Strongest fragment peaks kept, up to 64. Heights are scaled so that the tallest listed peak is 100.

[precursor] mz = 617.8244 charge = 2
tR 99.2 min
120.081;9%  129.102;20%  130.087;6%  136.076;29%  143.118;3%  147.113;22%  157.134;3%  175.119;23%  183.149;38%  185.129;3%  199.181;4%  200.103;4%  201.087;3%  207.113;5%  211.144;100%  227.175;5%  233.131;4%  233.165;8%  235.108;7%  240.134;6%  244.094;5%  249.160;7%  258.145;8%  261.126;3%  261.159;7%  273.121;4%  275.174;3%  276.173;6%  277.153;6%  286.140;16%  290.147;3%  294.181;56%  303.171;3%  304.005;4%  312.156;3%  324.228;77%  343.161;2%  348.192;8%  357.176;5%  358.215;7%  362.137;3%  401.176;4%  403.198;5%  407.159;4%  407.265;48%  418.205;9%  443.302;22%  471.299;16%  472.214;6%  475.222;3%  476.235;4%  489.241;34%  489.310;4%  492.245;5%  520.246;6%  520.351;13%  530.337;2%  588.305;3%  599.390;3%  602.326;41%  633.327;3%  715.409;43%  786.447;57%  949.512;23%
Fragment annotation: {"175.119": "y1", "290.147": "y2", "418.205": "y3", "489.241": "y4", "602.326": "y5", "715.409": "y6", "786.447": "y7", "949.512": "y8", "286.140": "b3", "633.327": "b6", "273.121": "y2-NH3", "401.176": "y3-NH3", "472.214": "y4-NH3", "258.145": "a3", "348.192": "int(LYA)", "136.076": "Y immonium"}
Possible peptides:
1. GDLYALIAQDR [0.99]
Modified residues: none
Formula: C54H87N15O18
Mass error: -0.9 ppm
Share of listed intensity explained: 35%
Backbone bonds with an ion: 8 of 10
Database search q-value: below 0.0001
Source protein: nicotinate-nucleotide diphosphorylase (carboxylating) (nadC, A0AAI8QH00)
Position in protein: 21-31
Species: Helicobacter cinaedi
Order taken from the database: G1-L3

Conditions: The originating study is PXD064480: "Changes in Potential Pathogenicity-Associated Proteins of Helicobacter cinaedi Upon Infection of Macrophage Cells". Sample origin: Helicobacter cinaedi CCUG 18818 = ATCC BAA-847. Sample conditions: strain: ATCC BAA-847. Cleavage enzyme: trypsin. Instrument used: Q Exactive HF.